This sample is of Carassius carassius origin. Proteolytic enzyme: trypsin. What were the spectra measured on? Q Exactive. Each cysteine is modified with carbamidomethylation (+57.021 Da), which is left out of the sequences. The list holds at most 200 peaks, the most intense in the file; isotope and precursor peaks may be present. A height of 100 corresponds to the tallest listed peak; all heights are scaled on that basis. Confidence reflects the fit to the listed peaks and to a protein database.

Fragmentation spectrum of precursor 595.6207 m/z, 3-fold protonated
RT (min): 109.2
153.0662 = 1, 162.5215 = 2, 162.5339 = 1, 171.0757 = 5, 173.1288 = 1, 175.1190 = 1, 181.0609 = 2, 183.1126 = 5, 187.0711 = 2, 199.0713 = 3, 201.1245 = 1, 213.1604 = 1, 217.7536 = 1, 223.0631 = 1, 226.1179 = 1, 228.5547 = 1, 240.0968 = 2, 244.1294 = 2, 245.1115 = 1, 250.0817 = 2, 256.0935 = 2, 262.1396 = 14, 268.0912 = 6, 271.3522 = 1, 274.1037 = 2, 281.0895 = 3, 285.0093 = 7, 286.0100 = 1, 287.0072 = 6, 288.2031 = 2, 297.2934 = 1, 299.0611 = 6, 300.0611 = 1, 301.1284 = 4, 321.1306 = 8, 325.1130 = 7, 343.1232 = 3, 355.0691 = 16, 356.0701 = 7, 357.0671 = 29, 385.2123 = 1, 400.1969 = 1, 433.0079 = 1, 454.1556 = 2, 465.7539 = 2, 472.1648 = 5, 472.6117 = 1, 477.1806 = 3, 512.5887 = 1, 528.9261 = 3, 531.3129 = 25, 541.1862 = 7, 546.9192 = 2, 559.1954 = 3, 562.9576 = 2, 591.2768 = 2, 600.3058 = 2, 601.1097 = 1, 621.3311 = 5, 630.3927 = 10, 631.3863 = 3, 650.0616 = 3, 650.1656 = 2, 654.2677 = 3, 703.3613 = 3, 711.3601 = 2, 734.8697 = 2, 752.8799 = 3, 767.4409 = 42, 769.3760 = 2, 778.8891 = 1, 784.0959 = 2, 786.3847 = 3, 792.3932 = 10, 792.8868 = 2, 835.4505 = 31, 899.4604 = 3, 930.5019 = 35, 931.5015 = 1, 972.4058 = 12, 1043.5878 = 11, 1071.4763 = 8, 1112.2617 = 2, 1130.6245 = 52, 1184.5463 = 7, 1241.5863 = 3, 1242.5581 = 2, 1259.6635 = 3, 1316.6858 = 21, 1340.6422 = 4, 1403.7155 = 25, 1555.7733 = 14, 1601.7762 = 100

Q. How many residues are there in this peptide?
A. 16 residues in total.

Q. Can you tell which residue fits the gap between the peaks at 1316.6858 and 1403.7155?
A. Delta = 87.0297; match: serine (S) (residue mass 87.0320).

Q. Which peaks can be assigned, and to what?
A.
y2+ +DK: 262.14
y5+ +LGV: 531.31
y7+ +HV: 767.44
y8+ +Y: 930.50
y8++: 465.75
y9+ +L: 1043.59
y10+ +S: 1130.62
y11+ +E: 1259.66
y12+ +G: 1316.69
y13+ +S: 1403.72
y14++ +T: 752.88
b2+ +LS(+79.97): 281.09
y2-H2O+: 244.13
y2-NH3+: 245.11
y11-H2O++: 621.33
b2-H3PO4+: 183.11
precursor-H3PO4+++: 562.96
int SL-CO: 173.13
int GE: 187.07
int SL: 201.12
int VL: 213.16
int SGE-H2O: 256.09
int SGE: 274.10
int YH: 301.13
int YHV: 400.20
y8+ iso1: 931.50

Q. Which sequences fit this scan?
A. LS(+79.97)TSGESLYHVLGVDK 0.98

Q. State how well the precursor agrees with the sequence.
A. From the calculated m/z, 595.6204, an error of +0.5 ppm follows.

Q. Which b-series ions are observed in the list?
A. b2.

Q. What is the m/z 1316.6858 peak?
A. For m/z 1316.6858, the assignment is y12+: the last 12 residues (GESLYHVLGVDK), charge 1+.

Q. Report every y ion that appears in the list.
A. y2, y5, y7, y8, y9, y10, y11, y12, y13 and y14.